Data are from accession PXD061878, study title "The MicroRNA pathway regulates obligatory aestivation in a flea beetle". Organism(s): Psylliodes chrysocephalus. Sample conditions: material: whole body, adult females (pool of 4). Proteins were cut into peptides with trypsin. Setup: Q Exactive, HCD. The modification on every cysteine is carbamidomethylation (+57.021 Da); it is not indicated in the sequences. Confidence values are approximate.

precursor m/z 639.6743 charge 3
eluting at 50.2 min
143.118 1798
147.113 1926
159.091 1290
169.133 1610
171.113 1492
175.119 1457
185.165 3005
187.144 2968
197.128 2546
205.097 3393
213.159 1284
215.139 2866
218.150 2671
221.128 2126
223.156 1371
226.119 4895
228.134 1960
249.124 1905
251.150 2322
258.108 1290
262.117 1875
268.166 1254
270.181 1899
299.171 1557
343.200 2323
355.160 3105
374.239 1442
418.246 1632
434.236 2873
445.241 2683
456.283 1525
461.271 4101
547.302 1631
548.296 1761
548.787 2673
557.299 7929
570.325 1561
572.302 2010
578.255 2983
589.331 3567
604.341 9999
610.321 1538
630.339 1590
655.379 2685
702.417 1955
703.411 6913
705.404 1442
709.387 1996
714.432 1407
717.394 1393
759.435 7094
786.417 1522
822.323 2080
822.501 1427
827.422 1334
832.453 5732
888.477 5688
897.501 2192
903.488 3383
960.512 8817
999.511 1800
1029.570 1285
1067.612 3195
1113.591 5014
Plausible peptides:
1. LTAGINFSPQEGLQSGVAK (confidence 99%)
Mods: none; Monoisotopic mass: 1916.0003 Da; Precursor mass error: +0.4 ppm; Intensity explained: 42%; Protein match: Voltage-dependent anion-selective channel protein 3 (PSYICH_LOCUS10449, A0A9P0D3W2); Protein's organism: Psylliodes chrysocephalus; Measured neutral mass: 1916.001 Da; Order taken from the database: L1-T2, A3-G4, P9-Q10, G16-V17
Fragment ions: y1+ (147.11) | y2+ (218.15) | y4+ (374.24) | y5+ (461.27) | y6+ (589.33) | y7+ (702.42) | y8+ (759.44) | y9+ (888.48) | y11+ (1113.59) | y11++ (557.30) | b2+ (215.14) | b4+ (343.20) | b5+ (456.28) | b6+ (570.33) | b7+ (717.39) | y6-NH3+ (572.30) | y10-NH3+ (999.51) | y11-H2O++ (548.30) | y11-NH3++ (548.79) | b2-H2O+ (197.13) | b3-H2O+ (268.17) | b8-H2O+ (786.42) | a2+ (187.14) | int(GVA) (228.13) | int(GLQ) (299.17) | int(PQE) (355.16)
Further peaks fit a co-eluting peptide: FGLGAEVGISTAR/2 at m/z 639.35, with y1+ (175.12) | b2+ (205.10) | y4+ (434.24) | y6+ (604.34) | y7+ (703.41) | y8+ (832.45) | y9+ (903.49) | y10+ (960.51)